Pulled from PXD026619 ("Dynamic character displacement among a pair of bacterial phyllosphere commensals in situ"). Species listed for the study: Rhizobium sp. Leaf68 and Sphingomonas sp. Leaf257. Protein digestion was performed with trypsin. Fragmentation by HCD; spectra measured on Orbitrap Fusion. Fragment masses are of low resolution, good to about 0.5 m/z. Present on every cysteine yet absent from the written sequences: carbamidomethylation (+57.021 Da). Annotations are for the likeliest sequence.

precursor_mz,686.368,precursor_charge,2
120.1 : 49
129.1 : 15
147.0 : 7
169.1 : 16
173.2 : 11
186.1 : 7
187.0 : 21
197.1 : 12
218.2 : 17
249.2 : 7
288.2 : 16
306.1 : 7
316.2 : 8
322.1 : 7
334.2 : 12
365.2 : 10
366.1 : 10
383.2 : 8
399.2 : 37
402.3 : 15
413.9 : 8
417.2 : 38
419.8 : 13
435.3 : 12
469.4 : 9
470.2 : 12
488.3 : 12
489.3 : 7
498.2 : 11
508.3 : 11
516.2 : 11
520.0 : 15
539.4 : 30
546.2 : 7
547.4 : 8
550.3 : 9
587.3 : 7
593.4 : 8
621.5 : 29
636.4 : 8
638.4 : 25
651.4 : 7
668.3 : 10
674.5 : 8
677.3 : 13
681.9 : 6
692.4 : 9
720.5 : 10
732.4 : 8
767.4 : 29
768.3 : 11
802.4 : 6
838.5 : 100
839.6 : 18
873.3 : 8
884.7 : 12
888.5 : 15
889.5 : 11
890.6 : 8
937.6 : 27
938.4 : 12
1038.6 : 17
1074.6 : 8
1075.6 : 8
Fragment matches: 838.5 [y8]; 120.1 [imm(F)]; 417.2 [b4-H2O]; 539.4 [y5]; 767.4 [y7]; 937.6 [y9]; 638.4 [y6]; 187.0 [b2]; 839.6 [y8+i]; 1038.6 [y10]; 218.2 [y2]; 169.1 [b2-H2O]; 129.1 [y1-H2O]; 520.0 [y10^2]; 402.3 [y4]; 419.8 [y8^2]; 677.3 [prec-H2O^2]; 435.3 [b4]; 938.4 [y9+i]; 334.2 [b3]; 516.2 [b5-H2O]; 768.3 [y7+i]; 469.4 [y9^2]; 593.4 [y11^2]; 316.2 [b3-H2O]; 147.0 [y1]; 587.3 [b6-H2O]; 306.1 [a3]
Interpretation: EGFTVAEVHAIAK
Assignment confidence: 99%
PTMs: none
Chemical formula: C62H98N16O19
Backbone bonds with an ion: 10 of 12
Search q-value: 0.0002
Neutral mass: 1370.721 Da